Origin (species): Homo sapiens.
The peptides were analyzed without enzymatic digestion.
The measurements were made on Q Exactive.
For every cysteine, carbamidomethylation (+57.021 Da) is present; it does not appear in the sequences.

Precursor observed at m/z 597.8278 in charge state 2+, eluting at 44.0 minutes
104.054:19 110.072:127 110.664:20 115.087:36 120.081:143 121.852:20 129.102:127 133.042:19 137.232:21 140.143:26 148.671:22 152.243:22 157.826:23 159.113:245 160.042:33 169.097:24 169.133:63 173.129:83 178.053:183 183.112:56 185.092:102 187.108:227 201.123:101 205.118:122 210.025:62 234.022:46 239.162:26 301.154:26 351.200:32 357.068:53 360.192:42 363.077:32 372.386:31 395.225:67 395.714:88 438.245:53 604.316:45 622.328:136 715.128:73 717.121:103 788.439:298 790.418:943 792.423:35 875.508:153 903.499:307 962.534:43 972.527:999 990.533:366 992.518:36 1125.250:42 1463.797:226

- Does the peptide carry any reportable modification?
  Yes, it bears acetylation on the N-terminus.

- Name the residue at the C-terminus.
  Serine, symbol S.

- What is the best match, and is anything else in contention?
  (+42.01)-AAPRPSPAISVS
Match probability: 0.99

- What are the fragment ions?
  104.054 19 ?
110.072 127 ?
110.664 20 ?
115.087 36 ?
120.081 143 ?
121.852 20 ?
129.102 127 ?
133.042 19 ?
137.232 21 ?
140.143 26 ?
148.671 22 ?
152.243 22 ?
157.826 23 ?
159.113 245 ?
160.042 33 ?
169.097 24 internal-AP
169.133 63 ?
173.129 83 internal-IS-CO
178.053 183 ?
183.112 56 internal-IS-H2O
185.092 102 b2
187.108 227 y2-H2O
201.123 101 internal-IS
205.118 122 y2
210.025 62 ?
234.022 46 ?
239.162 26 ?
301.154 26 ?
351.200 32 ?
357.068 53 ?
360.192 42 b7²⁺
363.077 32 ?
372.386 31 ?
395.225 67 ?
395.714 88 b8²⁺
438.245 53 b4
604.316 45 b6-H2O
622.328 136 b6
715.128 73 ?
717.121 103 ?
788.439 298 ?
790.418 943 b8
792.423 35 ?
875.508 153 a9
903.499 307 b9
962.534 43 a10
972.527 999 b10-H2O
990.533 366 b10
992.518 36 ?
1125.250 42 ?
1463.797 226 ?

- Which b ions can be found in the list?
  b2, b4, b6, b7, b8, b9 and b10.